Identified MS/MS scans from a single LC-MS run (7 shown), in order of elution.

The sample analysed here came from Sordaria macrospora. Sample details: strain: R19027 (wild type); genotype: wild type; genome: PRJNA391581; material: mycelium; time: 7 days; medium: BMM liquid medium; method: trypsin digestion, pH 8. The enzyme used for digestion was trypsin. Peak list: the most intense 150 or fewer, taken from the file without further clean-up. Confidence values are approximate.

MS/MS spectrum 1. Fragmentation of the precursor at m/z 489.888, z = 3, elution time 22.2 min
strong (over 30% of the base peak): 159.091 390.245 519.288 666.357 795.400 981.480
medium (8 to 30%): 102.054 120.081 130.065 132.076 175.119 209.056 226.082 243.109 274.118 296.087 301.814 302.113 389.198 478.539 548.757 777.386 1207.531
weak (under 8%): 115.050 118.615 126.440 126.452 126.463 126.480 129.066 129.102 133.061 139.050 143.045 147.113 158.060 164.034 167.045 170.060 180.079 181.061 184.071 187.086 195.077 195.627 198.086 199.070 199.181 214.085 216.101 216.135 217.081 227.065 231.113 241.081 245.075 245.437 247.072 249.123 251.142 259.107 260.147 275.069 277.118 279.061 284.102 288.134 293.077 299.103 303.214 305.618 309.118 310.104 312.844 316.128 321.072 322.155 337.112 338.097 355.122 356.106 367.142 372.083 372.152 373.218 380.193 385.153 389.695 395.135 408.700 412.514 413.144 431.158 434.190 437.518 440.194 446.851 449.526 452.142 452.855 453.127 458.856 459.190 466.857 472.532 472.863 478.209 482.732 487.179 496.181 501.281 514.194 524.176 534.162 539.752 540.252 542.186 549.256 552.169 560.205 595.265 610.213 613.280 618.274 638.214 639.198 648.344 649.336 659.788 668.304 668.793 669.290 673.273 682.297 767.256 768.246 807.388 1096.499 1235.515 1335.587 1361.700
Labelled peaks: {"175.119": "y1", "303.214": "y2", "390.245": "y3", "195.627": "y3²⁺", "519.288": "y4", "260.147": "y4²⁺", "666.357": "y5", "795.400": "y6", "981.480": "y7", "1096.499": "y8", "548.757": "y8²⁺", "613.280": "y9²⁺", "243.109": "b2", "372.152": "b3", "487.179": "b4", "373.218": "y3-NH3", "501.281": "y4-H2O", "251.142": "y4-H2O²⁺", "648.344": "y5-H2O", "649.336": "y5-NH3", "777.386": "y6-H2O", "389.198": "y6-H2O²⁺", "482.732": "y7-NH3²⁺", "539.752": "y8-H2O²⁺", "1207.531": "y9-H2O", "1335.587": "y10-H2O", "668.304": "y10-H2O²⁺", "668.793": "y10-NH3²⁺", "226.082": "b2-NH3", "355.122": "b3-NH3", "199.070": "internal ES-H2O", "216.135": "internal SK", "217.081": "internal ES", "227.065": "internal ED-H2O", "245.075": "internal ED", "249.123": "internal EF-CO", "259.107": "internal EF-H2O", "274.118": "internal DW-CO", "277.118": "internal EF", "288.134": "internal WE-CO", "302.113": "internal DW", "316.128": "internal WE", "413.144": "internal EDW-H2O", "431.158": "internal EDW", "102.054": "immonium E", "120.081": "immonium F", "159.091": "immonium W", "540.252": "y8-H2O²⁺ isotope", "549.256": "y8²⁺ isotope", "669.290": "y10-NH3²⁺ isotope"}
Hits:
1. NQEDWEFESKR - confident, 99%
Source protein: Heterokaryon incompatibility domain-containing protein (SMACR_09320, A0A8S8ZLB9)
Protein positions: 273-283

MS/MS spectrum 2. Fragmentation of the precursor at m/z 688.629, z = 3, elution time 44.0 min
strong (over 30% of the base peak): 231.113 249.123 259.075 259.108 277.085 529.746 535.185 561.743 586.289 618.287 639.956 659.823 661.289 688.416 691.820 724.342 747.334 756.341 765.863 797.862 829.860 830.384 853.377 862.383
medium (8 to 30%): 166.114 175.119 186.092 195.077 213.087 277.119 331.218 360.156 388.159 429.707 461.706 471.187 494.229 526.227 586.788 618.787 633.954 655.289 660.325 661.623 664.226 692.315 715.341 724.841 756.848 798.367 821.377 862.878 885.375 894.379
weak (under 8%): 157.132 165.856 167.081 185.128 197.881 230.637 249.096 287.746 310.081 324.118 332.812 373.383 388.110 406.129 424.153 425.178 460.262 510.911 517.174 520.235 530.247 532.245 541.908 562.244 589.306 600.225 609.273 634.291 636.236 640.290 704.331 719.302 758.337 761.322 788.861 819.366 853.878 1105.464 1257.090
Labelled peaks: {"175.119": "y1", "331.218": "y2", "166.114": "y2²⁺", "460.262": "y3", "230.637": "y3²⁺", "589.306": "y4", "461.706": "y7²⁺", "526.227": "y8²⁺", "561.743": "y9²⁺", "618.287": "y10²⁺", "691.820": "y11²⁺", "756.341": "y12²⁺", "829.860": "y13²⁺", "894.379": "y14²⁺", "277.119": "b2", "758.337": "y6-NH3", "429.707": "y7-CH4SO²⁺", "494.229": "y8-CH4SO²⁺", "1105.464": "y9-NH3", "529.746": "y9-CH4SO²⁺", "586.289": "y10-CH4SO²⁺", "659.823": "y11-CH4SO²⁺", "724.342": "y12-CH4SO²⁺", "747.334": "y12-H2O²⁺", "797.862": "y13-CH4SO²⁺", "862.383": "y14-CH4SO²⁺", "885.375": "y14-H2O²⁺", "259.108": "b2-H2O", "535.185": "b4-H2O", "664.226": "b5-H2O", "249.123": "a2", "157.132": "internal LA-CO", "185.128": "internal LA", "259.075": "internal EM[+15.9949]-H2O", "277.085": "internal EM[+15.9949]", "406.129": "internal EM[+15.9949]E", "424.153": "internal FEM[+15.9949]", "530.247": "y9-CH4SO²⁺ isotope", "562.244": "y9²⁺ isotope", "586.788": "y10-CH4SO²⁺ isotope", "618.787": "y10²⁺ isotope", "660.325": "y11-CH4SO²⁺ isotope", "724.841": "y12-CH4SO²⁺ isotope", "756.848": "y12²⁺ isotope", "798.367": "y13-CH4SO²⁺ isotope", "862.878": "y14-CH4SO²⁺ isotope"}
Hits:
1. EFEM[+15.9949]EFLAEM[+15.9949]GEEERR - confident, 99%
Source protein: Glutamine synthetase (SMACR_07837, A0A8S8ZSJ5)
Protein positions: 878-893

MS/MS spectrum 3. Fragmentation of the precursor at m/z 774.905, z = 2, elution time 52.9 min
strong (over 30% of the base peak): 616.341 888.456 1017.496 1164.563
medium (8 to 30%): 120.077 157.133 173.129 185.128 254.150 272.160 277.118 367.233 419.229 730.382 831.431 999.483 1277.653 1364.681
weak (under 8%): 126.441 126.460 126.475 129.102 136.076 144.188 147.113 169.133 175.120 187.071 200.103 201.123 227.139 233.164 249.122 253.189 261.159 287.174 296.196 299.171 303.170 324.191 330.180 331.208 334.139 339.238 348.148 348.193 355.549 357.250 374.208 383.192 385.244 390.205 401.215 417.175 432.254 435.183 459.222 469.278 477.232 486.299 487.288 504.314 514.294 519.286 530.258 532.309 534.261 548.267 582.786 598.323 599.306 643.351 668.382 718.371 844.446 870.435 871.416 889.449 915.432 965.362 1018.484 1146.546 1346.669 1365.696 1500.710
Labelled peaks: {"175.120": "y1", "331.208": "y3", "432.254": "y4", "519.286": "y5", "616.341": "y6", "730.382": "y7", "831.431": "y8", "888.456": "y9", "1017.496": "y10", "1164.563": "y11", "582.786": "y11²⁺", "1277.653": "y12", "1364.681": "y13", "185.128": "b2", "272.160": "b3", "385.244": "b4", "532.309": "b5", "718.371": "b7", "870.435": "y9-H2O", "999.483": "y10-H2O", "1146.546": "y11-H2O", "1346.669": "y13-H2O", "254.150": "b3-H2O", "367.233": "b4-H2O", "643.351": "b6-H2O", "157.133": "a2", "357.250": "a4", "504.314": "a5", "173.129": "internal IS-CO", "187.071": "internal EG", "201.123": "internal IS", "233.164": "internal LF-CO", "249.122": "internal FE-CO", "261.159": "internal LF", "277.118": "internal FE", "330.180": "internal SLF-H2O", "334.139": "internal FEG", "348.193": "internal SLF", "390.205": "internal LFE", "477.232": "internal SLFE", "1365.696": "y13 isotope"}
Hits:
1. AISLFEGTNPSTGVR - confident, 99%
Source protein: Selenoprotein O (SMACR_02439, A0A8S8ZS85)
Protein positions: 180-194

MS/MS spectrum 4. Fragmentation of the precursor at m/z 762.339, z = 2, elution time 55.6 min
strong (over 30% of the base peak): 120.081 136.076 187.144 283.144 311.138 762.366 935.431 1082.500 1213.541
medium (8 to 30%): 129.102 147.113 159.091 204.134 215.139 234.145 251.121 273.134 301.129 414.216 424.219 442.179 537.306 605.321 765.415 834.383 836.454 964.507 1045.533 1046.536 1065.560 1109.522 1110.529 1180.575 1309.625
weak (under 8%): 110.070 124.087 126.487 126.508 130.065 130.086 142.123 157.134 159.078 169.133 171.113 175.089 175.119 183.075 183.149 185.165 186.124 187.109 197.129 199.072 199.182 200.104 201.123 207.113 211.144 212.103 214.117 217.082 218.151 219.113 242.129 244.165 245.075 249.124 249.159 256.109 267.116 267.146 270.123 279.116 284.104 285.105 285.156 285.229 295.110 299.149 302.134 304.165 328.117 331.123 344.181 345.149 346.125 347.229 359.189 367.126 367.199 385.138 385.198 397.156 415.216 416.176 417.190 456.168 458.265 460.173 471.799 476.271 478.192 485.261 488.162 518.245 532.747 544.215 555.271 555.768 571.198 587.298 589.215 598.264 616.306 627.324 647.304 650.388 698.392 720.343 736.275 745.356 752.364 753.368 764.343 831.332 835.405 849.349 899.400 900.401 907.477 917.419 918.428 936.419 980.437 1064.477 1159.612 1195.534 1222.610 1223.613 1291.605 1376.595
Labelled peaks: {"147.113": "y1", "234.145": "y2", "347.229": "y3", "476.271": "y4", "720.343": "y6", "834.383": "y7", "935.431": "y8", "1082.500": "y9", "1213.541": "y10", "1376.595": "y11", "311.138": "b2", "442.179": "b3", "129.102": "y1-H2O", "130.086": "y1-NH3", "458.265": "y4-H2O", "587.298": "y5-H2O", "917.419": "y8-H2O", "532.747": "y9-H2O²⁺", "1195.534": "y10-H2O", "598.264": "y10-H2O²⁺", "283.144": "a2", "201.123": "internal IS", "217.082": "internal DE-CO", "245.075": "internal DE", "249.124": "internal FT", "251.121": "internal MF-CO", "267.116": "internal YM-CO", "279.116": "internal MF", "295.110": "internal YM", "331.123": "internal TND", "478.192": "internal FTND", "488.162": "internal NDEE", "120.081": "immonium F", "136.076": "immonium Y", "918.428": "y8-H2O isotope"}
Hits:
1. FYMFTNDEEISK - confident, 99%
Source protein: Peptidyl-prolyl cis-trans isomerase-like 1 (SMACR_08479, A0A8S8ZM79)
Protein positions: 441-452
Probably co-isolated: TIEDTGAADILGYGK, charge 2, m/z 762.38; its peaks: y2 204.134, b2 215.139, b3 344.181, y3 367.199, y4 424.219, y5 537.306, y6 650.388, y7 765.415, y8 836.454, y10 964.507, y11 1065.560, y13 1309.625

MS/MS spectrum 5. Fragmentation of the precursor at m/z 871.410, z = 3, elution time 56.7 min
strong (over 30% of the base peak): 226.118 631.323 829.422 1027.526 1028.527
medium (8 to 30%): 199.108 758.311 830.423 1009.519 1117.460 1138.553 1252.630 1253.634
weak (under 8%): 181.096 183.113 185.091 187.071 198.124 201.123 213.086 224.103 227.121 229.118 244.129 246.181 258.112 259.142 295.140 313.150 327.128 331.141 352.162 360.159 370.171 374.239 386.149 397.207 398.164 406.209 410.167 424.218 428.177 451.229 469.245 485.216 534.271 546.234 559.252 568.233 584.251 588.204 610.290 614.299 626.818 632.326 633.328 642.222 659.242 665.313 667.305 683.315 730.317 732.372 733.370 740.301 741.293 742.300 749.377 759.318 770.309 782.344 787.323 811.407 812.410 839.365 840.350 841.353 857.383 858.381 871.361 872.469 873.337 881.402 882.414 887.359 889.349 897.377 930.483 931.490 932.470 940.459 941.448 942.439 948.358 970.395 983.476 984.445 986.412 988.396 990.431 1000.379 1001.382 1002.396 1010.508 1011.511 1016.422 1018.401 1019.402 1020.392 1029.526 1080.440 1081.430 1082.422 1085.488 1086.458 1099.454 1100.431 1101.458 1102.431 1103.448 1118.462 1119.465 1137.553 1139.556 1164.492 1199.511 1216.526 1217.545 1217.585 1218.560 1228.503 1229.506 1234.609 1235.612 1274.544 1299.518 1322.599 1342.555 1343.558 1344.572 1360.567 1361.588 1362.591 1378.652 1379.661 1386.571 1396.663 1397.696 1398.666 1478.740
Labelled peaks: {"246.181": "y2", "374.239": "y3", "534.271": "y4", "631.323": "y5", "732.372": "y6", "829.422": "y7", "930.483": "y8", "1027.526": "y9", "1252.630": "y11", "626.818": "y11²⁺", "1396.663": "y13", "229.118": "b2", "360.159": "b3", "787.323": "b7", "1018.401": "b9", "1117.460": "b10", "1216.526": "b11", "1360.567": "b13", "614.299": "y5-NH3", "811.407": "y7-H2O", "406.209": "y7-H2O²⁺", "1009.519": "y9-H2O", "1010.508": "y9-NH3", "1137.553": "y10-H2O", "1138.553": "y10-NH3", "1234.609": "y11-H2O", "1235.612": "y11-NH3", "1378.652": "y13-H2O", "1478.740": "y14-NH3", "770.309": "b7-NH3", "1000.379": "b9-H2O", "1099.454": "b10-H2O", "1100.431": "b10-NH3", "1199.511": "b11-NH3", "1342.555": "b13-H2O", "201.123": "a2", "181.096": "internal PT-H2O", "185.091": "internal SP", "198.124": "internal PQ-CO", "199.108": "internal PT", "213.086": "internal PD", "226.118": "internal PQ", "244.129": "internal VGS", "295.140": "internal SPQ-H2O", "313.150": "internal SPQ", "327.128": "internal PDN", "331.141": "internal C[+57.0215]AV", "370.171": "internal GSPQ", "386.149": "internal PC[+57.0215]Q", "397.207": "internal PTPT", "424.218": "internal PQPT", "428.177": "internal PDNT", "485.216": "internal PC[+57.0215]QV", "584.251": "internal PTPC[+57.0215]Q", "588.204": "internal PDNTC[+57.0215]", "659.242": "internal PDNTC[+57.0215]A", "683.315": "internal PTPC[+57.0215]QV", "227.121": "internal PQ isotope", "632.326": "y5 isotope", "633.328": "y5 2nd isotope", "733.370": "y6 isotope", "812.410": "y7-H2O isotope", "830.423": "y7 isotope", "931.490": "y8 isotope", "1001.382": "b9-H2O isotope", "1011.511": "y9-NH3 isotope", "1019.402": "b9 isotope", "1028.527": "y9 isotope", "1029.526": "y9 2nd isotope", "1118.462": "b10 isotope", "1119.465": "b10 2nd isotope", "1139.556": "y10-NH3 isotope", "1253.634": "y11 isotope", "1343.558": "b13-H2O isotope", "1379.661": "y13-H2O isotope"}
Hits:
1. LDMPDNTC[+57.0215]AVVGSPQPTPTPC[+57.0215]QVK - confident, 99%
Source protein: DUF7136 domain-containing protein (SMACR_09585, A0A8S8ZF28)
Protein positions: 196-219

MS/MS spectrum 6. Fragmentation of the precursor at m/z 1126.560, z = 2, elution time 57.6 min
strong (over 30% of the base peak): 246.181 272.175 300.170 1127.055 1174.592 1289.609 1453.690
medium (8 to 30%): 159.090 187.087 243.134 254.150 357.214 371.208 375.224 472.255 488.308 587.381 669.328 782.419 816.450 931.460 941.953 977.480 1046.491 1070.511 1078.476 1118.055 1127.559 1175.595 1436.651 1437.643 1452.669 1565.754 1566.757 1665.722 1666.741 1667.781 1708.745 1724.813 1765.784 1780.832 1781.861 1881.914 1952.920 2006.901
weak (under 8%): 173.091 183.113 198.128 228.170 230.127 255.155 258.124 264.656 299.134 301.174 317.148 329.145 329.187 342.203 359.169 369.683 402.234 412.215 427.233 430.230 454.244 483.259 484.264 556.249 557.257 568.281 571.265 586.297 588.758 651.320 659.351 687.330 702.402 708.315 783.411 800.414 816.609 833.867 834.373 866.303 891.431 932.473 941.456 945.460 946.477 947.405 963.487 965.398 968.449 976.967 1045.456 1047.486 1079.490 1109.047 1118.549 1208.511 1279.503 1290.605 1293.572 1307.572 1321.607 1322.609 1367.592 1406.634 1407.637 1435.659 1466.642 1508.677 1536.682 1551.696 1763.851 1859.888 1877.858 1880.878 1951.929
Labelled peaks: {"246.181": "y2", "375.224": "y3", "488.308": "y4", "587.381": "y5", "702.402": "y6", "816.450": "y7", "931.460": "y8", "1046.491": "y9", "1174.592": "y10", "1289.609": "y11", "1452.669": "y12", "1565.754": "y13", "1780.832": "y16", "1881.914": "y17", "941.456": "y17²⁺", "1952.920": "y18", "976.967": "y18²⁺", "300.170": "b2", "371.208": "b3", "472.255": "b4", "586.297": "b6", "687.330": "b7", "800.414": "b8", "963.487": "b9", "1436.651": "b13", "1665.722": "b15", "1877.858": "b17", "2006.901": "b18", "228.170": "y2-H2O", "357.214": "y3-H2O", "1435.659": "y12-NH3", "1763.851": "y16-NH3", "968.449": "y18-NH3²⁺", "454.244": "b4-H2O", "568.281": "b6-H2O", "669.328": "b7-H2O", "782.419": "b8-H2O", "945.460": "b9-H2O", "1859.888": "b17-H2O", "272.175": "a2", "659.351": "a7", "1118.055": "prec-NH3²⁺", "173.091": "internal AT", "230.127": "internal WA-CO", "243.134": "internal LE", "258.124": "internal WA", "329.145": "internal NDV", "342.203": "internal VLE", "359.169": "internal WAT", "159.090": "immonium W", "301.174": "b2 isotope", "1047.486": "y9 isotope", "1118.549": "prec-NH3²⁺ isotope", "1175.595": "y10 isotope", "1290.605": "y11 isotope", "1437.643": "b13 isotope", "1566.757": "y13 isotope"}
Hits:
1. IWATGGTLYDKDDNDVLEVK - confident, 99%
Source protein: NmrA-like domain-containing protein (SMACR_06926, A0A8S8ZX20)
Protein positions: 301-320

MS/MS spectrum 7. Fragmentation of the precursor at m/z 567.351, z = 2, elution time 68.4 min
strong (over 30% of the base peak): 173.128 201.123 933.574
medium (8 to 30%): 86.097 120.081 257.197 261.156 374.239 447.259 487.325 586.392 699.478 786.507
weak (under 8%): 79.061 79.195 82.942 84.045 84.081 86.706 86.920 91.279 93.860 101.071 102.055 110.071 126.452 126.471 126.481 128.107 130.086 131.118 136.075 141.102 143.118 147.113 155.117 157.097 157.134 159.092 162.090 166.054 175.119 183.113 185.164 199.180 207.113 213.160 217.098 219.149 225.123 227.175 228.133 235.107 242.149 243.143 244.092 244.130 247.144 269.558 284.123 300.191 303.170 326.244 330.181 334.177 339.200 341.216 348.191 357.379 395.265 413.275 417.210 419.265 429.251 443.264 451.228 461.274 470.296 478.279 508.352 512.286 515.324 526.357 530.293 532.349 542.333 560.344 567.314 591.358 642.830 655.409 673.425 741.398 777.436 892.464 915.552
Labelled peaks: {"147.113": "y1", "673.425": "y6", "786.507": "y7", "933.574": "y8", "201.123": "b2", "348.191": "b3", "461.274": "b4", "130.086": "y1-NH3", "257.197": "y2-H2O", "655.409": "y6-H2O", "183.113": "b2-H2O", "330.181": "b3-H2O", "443.264": "b4-H2O", "173.128": "a2", "207.113": "internal SF-CO", "217.098": "internal SF-H2O", "235.107": "internal SF", "84.045": "immonium E-H2O", "84.081": "immonium K-NH3", "86.097": "immonium L/I", "102.055": "immonium E", "120.081": "immonium F"}
Hits:
1. LSFLEAVVKK - fairly confident, 90%
Source protein: PCI domain-containing protein (SMACR_03510, A0A8S8ZHX5)
Protein positions: 95-104
Probably co-isolated: IQDWLFGVR, charge 2, m/z 567.31; its peaks: y1 175.119, b2 242.149, y4 478.279, y5 591.358, y6 777.436, y7 892.464